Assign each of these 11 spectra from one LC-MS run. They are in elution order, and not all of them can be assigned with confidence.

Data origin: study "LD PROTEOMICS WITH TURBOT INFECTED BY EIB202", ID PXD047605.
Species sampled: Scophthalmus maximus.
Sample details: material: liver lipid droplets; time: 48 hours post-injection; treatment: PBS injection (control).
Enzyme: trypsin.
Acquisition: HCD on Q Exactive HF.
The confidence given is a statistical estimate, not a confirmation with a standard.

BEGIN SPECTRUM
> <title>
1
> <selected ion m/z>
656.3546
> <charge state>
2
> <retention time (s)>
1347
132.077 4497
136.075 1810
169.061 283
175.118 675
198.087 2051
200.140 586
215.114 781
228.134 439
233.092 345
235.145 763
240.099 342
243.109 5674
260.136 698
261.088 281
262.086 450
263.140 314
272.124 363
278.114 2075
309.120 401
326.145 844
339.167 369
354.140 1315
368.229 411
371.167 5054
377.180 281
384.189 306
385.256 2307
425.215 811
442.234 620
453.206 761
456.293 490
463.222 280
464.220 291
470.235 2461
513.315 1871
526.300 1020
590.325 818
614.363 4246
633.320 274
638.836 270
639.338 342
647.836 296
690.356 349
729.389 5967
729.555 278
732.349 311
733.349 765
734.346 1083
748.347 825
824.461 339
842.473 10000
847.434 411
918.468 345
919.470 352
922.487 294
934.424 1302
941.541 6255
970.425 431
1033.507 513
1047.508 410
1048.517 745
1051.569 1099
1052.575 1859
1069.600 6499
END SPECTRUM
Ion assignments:
y1+: 175.118
y3+: 385.256
y4+: 456.293
y5+: 513.315
y6+: 614.363
y7+: 729.389
y8+: 842.473
y9+: 941.541
y10+: 1069.600
b2+: 243.109
b3+: 371.167
b4+: 470.235
y3-NH3+: 368.229
y8-H2O+: 824.461
y10-NH3+: 1052.575
y10-H2O++: 526.300
y11-H2O++: 590.325
b3-NH3+: 354.140
b4-NH3+: 453.206
a2+: 215.114
parent-NH3++: 647.836
int QV-CO: 200.140
int QV: 228.134
Proposed peptide: [Carbamidomethyl]-GQQVLDTGAPIR
Estimated confidence: favoured, 70%

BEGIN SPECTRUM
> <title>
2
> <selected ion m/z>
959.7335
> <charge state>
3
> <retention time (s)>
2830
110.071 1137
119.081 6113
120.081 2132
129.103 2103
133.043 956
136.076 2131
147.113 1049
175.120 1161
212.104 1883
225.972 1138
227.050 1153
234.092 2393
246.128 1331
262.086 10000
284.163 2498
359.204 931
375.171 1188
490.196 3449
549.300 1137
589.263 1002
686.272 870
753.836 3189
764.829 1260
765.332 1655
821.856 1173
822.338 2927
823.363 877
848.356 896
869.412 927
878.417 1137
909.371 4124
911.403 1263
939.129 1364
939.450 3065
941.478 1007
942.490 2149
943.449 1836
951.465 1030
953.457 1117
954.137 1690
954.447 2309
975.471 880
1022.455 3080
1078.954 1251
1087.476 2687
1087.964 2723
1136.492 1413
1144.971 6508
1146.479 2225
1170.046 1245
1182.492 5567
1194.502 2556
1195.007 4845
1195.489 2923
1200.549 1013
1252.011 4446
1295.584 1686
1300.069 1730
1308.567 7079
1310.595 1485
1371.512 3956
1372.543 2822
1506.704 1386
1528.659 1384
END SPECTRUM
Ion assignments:
y1+: 147.113
y4++: 246.128
y6+: 765.332
y7+: 822.338
y8+: 909.371
y9+: 1022.455
y10+: 1182.492
y11+: 1295.584
y13++: 753.836
y19++: 1144.971
y20++: 1194.502
y21++: 1252.011
y22++: 1308.567
b2+: 262.086
b3+: 375.171
b4+: 490.196
b5+: 589.263
b11+: 1371.512
y1-H2O+: 129.103
a2+: 234.092
int NP: 212.104
Imm-C(cam): 133.043
y20++ iso1: 1195.007
Proposed peptide: TC[Carbamidomethyl]LDVDEC[Carbamidomethyl]ELNPNIC[Carbamidomethyl]LSGNC[Carbamidomethyl]ENTK with a sodium ion in place of a proton (+21.982 Da) (unlocalised)
Estimated confidence: probable, 90%

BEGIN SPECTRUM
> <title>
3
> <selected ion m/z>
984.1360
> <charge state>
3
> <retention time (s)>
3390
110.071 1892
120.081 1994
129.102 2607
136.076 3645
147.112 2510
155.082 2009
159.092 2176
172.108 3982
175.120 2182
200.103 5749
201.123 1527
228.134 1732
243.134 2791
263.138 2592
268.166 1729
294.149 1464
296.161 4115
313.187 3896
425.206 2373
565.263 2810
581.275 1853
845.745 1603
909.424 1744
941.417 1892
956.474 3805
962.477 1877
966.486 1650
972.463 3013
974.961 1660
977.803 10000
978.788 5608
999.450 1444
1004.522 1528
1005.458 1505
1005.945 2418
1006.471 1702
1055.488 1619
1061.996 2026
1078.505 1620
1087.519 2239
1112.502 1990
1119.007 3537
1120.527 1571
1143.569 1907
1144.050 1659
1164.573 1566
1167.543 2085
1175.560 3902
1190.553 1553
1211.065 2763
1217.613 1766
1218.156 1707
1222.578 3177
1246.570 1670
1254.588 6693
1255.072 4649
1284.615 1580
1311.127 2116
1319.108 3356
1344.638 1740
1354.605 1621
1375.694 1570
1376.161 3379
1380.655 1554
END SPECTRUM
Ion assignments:
y1+: 147.112
y2+: 294.149
y4+: 581.275
y14++: 941.417
y16++: 1061.996
y17++: 1119.007
y18++: 1175.560
y19++: 1211.065
y20++: 1254.588
y21++: 1319.108
b2+: 200.103
b3+: 313.187
y1-H2O+: 129.102
y14-CH4SO++: 909.424
b3-NH3+: 296.161
b4-NH3+: 425.206
b18-H2O++: 1055.488
a2+: 172.108
parent-H2O+++: 977.803
int LN: 228.134
int LE: 243.134
Imm-H: 110.071
Imm-Y: 136.076
Imm-W: 159.092
Proposed peptide: QALESALNIQNYHLEC[Carbamidomethyl]NEIQTWM[Oxidation]K via the M+1 peak
Estimated confidence: secure, 98%
Calculated mass: 2948.3797 Da
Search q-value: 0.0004

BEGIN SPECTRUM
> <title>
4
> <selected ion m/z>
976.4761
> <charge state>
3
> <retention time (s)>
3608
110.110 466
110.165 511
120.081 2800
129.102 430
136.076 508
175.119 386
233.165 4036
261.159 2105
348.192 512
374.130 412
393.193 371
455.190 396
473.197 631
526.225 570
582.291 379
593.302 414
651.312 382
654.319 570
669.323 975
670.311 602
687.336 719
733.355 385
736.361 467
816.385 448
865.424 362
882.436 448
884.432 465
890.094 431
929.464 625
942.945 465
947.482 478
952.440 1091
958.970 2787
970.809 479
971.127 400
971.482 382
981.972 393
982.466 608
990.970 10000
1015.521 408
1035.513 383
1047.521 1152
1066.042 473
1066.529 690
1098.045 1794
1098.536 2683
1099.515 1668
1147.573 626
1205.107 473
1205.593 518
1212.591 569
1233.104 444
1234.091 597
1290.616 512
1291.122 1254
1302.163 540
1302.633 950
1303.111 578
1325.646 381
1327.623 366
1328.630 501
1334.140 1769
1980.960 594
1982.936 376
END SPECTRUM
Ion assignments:
y1+: 175.119
y3+: 393.193
y6+: 736.361
y7+: 865.424
y8+: 952.440
y9+: 1099.515
y10+: 1212.591
y11+: 1327.623
y17+: 1980.960
y17++: 990.970
y18++: 1047.521
y19++: 1098.045
y20++: 1147.573
y22++: 1233.104
y23++: 1290.616
y24++: 1334.140
b2+: 261.159
b3+: 348.192
b7+: 733.355
b9+: 947.482
y9-CH4SO+: 1035.513
y17-CH4SO++: 958.970
y17-H2O++: 981.972
y17-NH3++: 982.466
y18-CH4SO++: 1015.521
y19-CH4SO++: 1066.042
b8-H2O+: 816.385
b9-H2O+: 929.464
a2+: 233.165
parent-NH3+++: 970.809
int SN[Deamidated]GN: 374.130
int PGQQD: 526.225
int PGQQDK: 654.319
Imm-F: 120.081
y23++ iso1: 1291.122
y11+ iso1: 1328.630
Proposed peptide: FLSN[Deamidated]GNVTIPGQQDKDLFSETLEAM[Oxidation]R
Estimated confidence: secure, 98%
Calculated mass: 2926.4019 Da
Mass error: +1.6 ppm
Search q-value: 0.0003

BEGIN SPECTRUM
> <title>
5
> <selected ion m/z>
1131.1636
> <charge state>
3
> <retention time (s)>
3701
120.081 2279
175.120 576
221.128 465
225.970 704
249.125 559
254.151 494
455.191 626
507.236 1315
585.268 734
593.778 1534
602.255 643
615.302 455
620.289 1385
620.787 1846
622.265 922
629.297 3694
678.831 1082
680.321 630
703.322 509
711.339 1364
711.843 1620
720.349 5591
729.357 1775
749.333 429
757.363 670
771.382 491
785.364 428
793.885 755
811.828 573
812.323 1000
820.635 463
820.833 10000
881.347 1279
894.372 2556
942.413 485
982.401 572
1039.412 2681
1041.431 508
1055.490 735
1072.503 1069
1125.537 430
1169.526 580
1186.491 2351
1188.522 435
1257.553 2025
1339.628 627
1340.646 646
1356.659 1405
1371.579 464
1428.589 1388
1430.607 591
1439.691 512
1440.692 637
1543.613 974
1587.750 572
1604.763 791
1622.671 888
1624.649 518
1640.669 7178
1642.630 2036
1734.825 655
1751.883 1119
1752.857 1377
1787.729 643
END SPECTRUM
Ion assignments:
y1+: 175.120
y4+: 507.236
y5+: 622.265
y8+: 881.347
y9+: 982.401
y10+: 1039.412
y11+: 1186.491
y13+: 1371.579
y14+: 1428.589
y15+: 1543.613
y16+: 1640.669
y16++: 820.833
y17+: 1787.729
y17++: 894.372
b7+: 757.363
b10+: 1072.503
b11++: 593.778
b12++: 629.297
b13+: 1356.659
b13++: 678.831
b14++: 729.357
b15+: 1604.763
y16-H2O+: 1622.671
y16-H2O++: 811.828
y16-NH3++: 812.323
b9-NH3+: 942.413
b10-NH3+: 1055.490
b11-NH3+: 1169.526
b11-NH3++: 585.268
b12-H2O++: 620.289
b12-NH3++: 620.787
b13-NH3+: 1339.628
b14-H2O+: 1439.691
b14-NH3+: 1440.692
b14-H2O++: 720.349
b15-NH3+: 1587.750
b15-H2O++: 793.885
b16-NH3+: 1734.825
int FT-CO: 221.128
int FT: 249.125
int PN[Deamidated]GNA: 455.191
int PN[Deamidated]GNAF: 602.255
Imm-F: 120.081
Proposed peptide: QSFTGHVSDINAVTFFPN[Deamidated]GNAFGTGSDDATC[Carbamidomethyl]R
Estimated confidence: probable, 90%
Calculated mass: 3390.4847 Da
Mass error: -4.6 ppm

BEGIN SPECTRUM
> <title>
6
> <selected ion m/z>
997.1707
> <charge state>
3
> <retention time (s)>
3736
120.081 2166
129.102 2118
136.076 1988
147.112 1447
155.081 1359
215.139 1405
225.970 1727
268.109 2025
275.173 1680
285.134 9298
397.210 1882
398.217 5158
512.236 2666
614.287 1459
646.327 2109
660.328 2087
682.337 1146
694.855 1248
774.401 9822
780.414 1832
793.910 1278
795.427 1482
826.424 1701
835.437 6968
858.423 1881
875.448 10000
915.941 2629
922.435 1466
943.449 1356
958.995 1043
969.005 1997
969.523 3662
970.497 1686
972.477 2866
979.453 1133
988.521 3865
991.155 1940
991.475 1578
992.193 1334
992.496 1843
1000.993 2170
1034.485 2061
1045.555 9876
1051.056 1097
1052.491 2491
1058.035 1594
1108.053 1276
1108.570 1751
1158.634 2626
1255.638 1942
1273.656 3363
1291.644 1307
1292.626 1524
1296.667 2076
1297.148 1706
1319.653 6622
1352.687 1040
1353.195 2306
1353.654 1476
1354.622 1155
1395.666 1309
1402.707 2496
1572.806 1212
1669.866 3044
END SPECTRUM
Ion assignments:
y1+: 147.112
y2+: 275.173
y7+: 774.401
y8+: 875.448
y9+: 988.521
y10+: 1045.555
y11+: 1158.634
y12+: 1273.656
y13+: 1402.707
y15+: 1572.806
y16+: 1669.866
y16++: 835.437
y19++: 969.005
y25++: 1352.687
b2+: 285.134
b3+: 398.217
b5+: 614.287
b8+: 1052.491
b11+: 1319.653
b11++: 660.328
b14++: 793.910
b15++: 858.423
b16++: 915.941
b17++: 972.477
b18++: 1000.993
b20++: 1108.053
y1-H2O+: 129.102
y12-H2O+: 1255.638
y16-H2O++: 826.424
b8-H2O+: 1034.485
b18-NH3++: 992.496
a11+: 1291.644
parent-NH3+++: 991.155
int PG: 155.081
int IT: 215.139
int PGLE: 397.210
int PGLED: 512.236
Imm-F: 120.081
Imm-Y: 136.076
y25++ iso1: 1353.195
Proposed peptide: FHITDM[Oxidation]KYPGLPGLEDLGITPSSVEQK via the M+1 peak
Estimated confidence: secure, 99%
Calculated mass: 2987.4950 Da
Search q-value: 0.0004

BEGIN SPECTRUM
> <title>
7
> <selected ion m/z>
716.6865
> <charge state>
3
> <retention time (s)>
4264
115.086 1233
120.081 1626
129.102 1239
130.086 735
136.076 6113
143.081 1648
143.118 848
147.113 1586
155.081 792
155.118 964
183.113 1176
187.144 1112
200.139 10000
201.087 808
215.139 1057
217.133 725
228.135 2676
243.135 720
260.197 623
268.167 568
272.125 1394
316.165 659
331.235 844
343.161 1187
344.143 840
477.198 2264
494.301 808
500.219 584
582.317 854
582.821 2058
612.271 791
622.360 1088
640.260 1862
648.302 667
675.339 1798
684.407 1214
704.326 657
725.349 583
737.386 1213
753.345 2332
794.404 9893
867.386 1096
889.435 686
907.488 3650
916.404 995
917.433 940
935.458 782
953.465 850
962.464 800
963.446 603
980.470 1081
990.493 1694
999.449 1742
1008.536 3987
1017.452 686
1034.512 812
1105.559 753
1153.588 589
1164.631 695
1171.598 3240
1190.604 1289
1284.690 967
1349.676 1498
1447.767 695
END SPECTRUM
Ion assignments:
y1+: 147.113
y3++: 183.113
y5++: 268.167
y9+: 935.458
y10+: 1034.512
y11+: 1105.559
y13+: 1349.676
y13++: 675.339
b2+: 143.081
b3+: 272.125
b4+: 343.161
y1-H2O+: 129.102
y1-NH3+: 130.086
y2-H2O+: 200.139
y9-H2O+: 917.433
a2+: 115.086
Imm-F: 120.081
Proposed peptide: AAEAIDDIPFAVT[Dehydrated]SDDAVFAK
Estimated confidence: outside chance, 30%
Close rivals: AAEAIDDIPFAVTS[Dehydrated]DDAVFAK - outside chance, 20%; AAEAIDDIPFAVTSDD[Dehydrated]AVFAK - outside chance, 20%; AAEAIDDIPFAVTSD[Dehydrated]DAVFAK - outside chance, 15%
Positional isomers that this scan does not fully resolve.

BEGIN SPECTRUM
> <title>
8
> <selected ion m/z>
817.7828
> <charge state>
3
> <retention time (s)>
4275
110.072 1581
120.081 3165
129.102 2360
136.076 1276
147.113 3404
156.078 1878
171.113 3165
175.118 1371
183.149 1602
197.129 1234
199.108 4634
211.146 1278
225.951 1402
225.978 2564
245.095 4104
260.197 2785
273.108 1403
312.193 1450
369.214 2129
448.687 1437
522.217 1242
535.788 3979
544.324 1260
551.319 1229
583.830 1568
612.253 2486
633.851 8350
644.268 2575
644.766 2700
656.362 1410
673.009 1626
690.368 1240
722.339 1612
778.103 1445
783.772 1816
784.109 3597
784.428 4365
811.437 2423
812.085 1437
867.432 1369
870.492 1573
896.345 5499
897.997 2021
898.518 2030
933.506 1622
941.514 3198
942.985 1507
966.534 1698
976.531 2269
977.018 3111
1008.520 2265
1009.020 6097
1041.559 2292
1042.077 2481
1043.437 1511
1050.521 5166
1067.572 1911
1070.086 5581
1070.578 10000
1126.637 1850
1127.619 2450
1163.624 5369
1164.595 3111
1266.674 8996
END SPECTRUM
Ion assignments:
y1+: 147.113
y2+: 260.197
y8+: 933.506
y9+: 1070.578
y9++: 535.788
y11+: 1266.674
y11++: 633.851
y17++: 897.997
y18++: 941.514
y20++: 1041.559
y21++: 1070.086
y22++: 1126.637
y23+++: 783.772
b2+: 199.108
b3+: 312.193
b4+: 369.214
b7+: 656.362
b9+: 784.428
y1-H2O+: 129.102
b6-H2O+: 551.319
b11-H2O+: 966.534
b12-H2O+: 1067.572
a2+: 171.113
parent-H2O+++: 811.437
int PI-CO: 183.149
int VP: 197.129
int PI: 211.146
Imm-H: 110.072
y23+++ iso1: 784.109
Proposed peptide: TPIGSLSGALSTVPVHDLC[Carbamidomethyl]SVVIK via the M+1 peak
Estimated confidence: probable, 90%
Calculated mass: 2449.3250 Da
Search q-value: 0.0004

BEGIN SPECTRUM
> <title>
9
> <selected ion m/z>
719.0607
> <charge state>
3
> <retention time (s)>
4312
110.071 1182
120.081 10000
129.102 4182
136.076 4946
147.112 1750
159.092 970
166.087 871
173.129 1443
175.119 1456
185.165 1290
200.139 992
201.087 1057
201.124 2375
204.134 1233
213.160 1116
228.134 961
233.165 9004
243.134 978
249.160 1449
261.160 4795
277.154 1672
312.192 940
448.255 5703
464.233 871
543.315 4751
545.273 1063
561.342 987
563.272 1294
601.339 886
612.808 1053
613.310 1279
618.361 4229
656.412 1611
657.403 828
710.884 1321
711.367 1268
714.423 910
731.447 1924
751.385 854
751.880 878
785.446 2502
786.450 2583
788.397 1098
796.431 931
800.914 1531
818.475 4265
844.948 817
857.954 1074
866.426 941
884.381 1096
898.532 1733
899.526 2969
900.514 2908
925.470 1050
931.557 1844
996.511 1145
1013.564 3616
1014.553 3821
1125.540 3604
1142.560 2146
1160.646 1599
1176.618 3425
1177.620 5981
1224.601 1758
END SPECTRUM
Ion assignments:
y1+: 147.112
y2+: 204.134
y4+: 448.255
y5+: 561.342
y6+: 618.361
y7+: 731.447
y8+: 818.475
y9+: 931.557
b7+: 796.431
b8+: 925.470
b9+: 996.511
b10+: 1125.540
b10++: 563.272
b11+: 1224.601
b11++: 612.808
y1-H2O+: 129.102
y6-NH3+: 601.339
y7-NH3+: 714.423
Imm-F: 120.081
b11++ iso1: 613.310
Proposed peptide: KLPNDIN[Deamidated]EAEVISLGLPFGK
Estimated confidence: uncertain, 55%
Close rivals: KLPN[Deamidated]DINEAEVISLGLPFGK - uncertain, 40%
Positional isomers that this scan does not fully resolve.

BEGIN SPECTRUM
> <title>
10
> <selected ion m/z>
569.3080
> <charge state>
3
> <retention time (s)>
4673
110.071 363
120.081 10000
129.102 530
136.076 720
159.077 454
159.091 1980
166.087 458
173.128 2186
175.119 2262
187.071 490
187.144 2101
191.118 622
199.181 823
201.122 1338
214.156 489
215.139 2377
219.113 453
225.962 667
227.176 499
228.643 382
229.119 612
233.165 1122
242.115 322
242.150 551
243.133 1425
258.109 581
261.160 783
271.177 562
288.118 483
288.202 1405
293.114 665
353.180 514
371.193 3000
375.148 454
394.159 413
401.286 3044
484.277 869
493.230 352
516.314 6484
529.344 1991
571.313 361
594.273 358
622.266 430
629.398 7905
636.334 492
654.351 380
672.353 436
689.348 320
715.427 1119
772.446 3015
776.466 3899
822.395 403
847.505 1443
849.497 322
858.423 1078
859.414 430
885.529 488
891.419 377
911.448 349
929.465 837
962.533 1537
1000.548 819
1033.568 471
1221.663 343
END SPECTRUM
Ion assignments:
y1+: 175.119
y2+: 288.202
y3+: 401.286
y4+: 516.314
y5+: 629.398
y6+: 776.466
y7+: 847.505
y8+: 962.533
y9+: 1033.568
y11+: 1221.663
b2+: 243.133
b3+: 371.193
b4+: 484.277
b5+: 571.313
b6+: 672.353
b8+: 858.423
b9+: 929.465
y2-NH3+: 271.177
b3-H2O+: 353.180
b6-H2O+: 654.351
b9-H2O+: 911.448
a2+: 215.139
int AD-CO: 159.077
int IS-CO: 173.128
int AD: 187.071
int AF-CO: 191.118
int LI-CO: 199.181
int IS: 201.122
int QI-CO: 214.156
int AF: 219.113
int LI: 227.176
int LD: 229.119
int FL-CO: 233.165
int QI: 242.150
int EQ: 258.109
int FL: 261.160
int TAD: 288.118
int STAD: 375.148
Imm-F: 120.081
Proposed peptide: IEQISTADAFLDLIR via the M+1 peak
Estimated confidence: probable, 90%
Calculated mass: 1703.9094 Da
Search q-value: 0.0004

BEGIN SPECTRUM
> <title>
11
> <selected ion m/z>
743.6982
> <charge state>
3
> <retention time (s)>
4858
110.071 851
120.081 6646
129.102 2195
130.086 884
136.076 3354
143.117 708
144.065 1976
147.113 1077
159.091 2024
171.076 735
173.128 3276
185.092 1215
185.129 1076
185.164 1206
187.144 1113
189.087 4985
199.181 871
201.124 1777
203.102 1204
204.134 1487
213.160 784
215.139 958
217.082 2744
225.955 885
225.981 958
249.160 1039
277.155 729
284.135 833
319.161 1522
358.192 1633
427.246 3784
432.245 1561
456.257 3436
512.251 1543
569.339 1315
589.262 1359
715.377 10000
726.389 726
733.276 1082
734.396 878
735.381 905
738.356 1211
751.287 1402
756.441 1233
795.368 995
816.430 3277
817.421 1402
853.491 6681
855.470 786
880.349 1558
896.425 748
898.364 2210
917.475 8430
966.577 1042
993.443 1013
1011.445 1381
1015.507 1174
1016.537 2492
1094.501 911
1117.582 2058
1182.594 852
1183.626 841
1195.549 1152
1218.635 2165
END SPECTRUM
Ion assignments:
y1+: 147.113
y2+: 204.134
y3+: 319.161
y4+: 432.245
y6+: 715.377
y6++: 358.192
y7+: 816.430
y8+: 917.475
y9+: 1016.537
y10+: 1117.582
y11+: 1218.635
b2+: 217.082
b7+: 751.287
b8+: 898.364
b9+: 1011.445
y1-H2O+: 129.102
y1-NH3+: 130.086
b7-H2O+: 733.276
b8-H2O+: 880.349
a2+: 189.087
int TV-CO: 173.128
int TT-H2O: 185.092
int IT-CO: 187.144
int TV: 201.124
int TT: 203.102
int IT: 215.139
int PWLD: 512.251
Imm-F: 120.081
Imm-W: 159.091
Proposed peptide: DTN[Deamidated]GSQFFITTVTTPWLDGK
Estimated confidence: probable, 90%
Calculated mass: 2228.0637 Da
Mass error: +4.1 ppm
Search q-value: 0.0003